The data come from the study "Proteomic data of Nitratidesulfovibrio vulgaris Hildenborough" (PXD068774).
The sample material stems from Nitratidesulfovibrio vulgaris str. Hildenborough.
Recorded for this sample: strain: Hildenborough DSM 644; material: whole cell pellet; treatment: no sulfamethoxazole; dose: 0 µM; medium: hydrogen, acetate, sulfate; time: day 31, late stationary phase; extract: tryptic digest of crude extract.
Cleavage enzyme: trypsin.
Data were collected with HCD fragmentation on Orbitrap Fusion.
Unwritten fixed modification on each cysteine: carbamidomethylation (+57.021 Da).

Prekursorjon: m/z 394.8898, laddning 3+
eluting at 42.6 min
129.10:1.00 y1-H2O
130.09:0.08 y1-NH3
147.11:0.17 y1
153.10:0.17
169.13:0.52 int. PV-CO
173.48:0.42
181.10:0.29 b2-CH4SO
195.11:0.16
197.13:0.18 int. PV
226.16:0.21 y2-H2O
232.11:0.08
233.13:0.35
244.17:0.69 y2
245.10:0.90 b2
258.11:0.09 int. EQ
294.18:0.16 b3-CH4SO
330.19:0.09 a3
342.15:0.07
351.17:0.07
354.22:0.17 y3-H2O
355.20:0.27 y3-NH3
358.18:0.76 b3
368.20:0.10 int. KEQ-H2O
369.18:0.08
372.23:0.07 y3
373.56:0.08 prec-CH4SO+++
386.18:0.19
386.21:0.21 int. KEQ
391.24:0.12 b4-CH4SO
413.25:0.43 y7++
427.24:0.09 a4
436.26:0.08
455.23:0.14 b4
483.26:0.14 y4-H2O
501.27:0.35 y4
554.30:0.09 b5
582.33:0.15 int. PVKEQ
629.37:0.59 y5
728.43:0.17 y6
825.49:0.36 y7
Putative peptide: PM[Oxidation]IPVKEQPK [99%]
Modifications: oxidation on M2
Monoisotopic mass: 1181.6478 Da
Mass error: -0.2 ppm
Bond coverage: 8 of 9
Protein match: Adenylyl-sulphate reductase, alpha subunit (aprA, Q72DT2)
Location: 2-11
Observed mass: 1181.648 Da
Order not fixed by the main ion series: P1-M2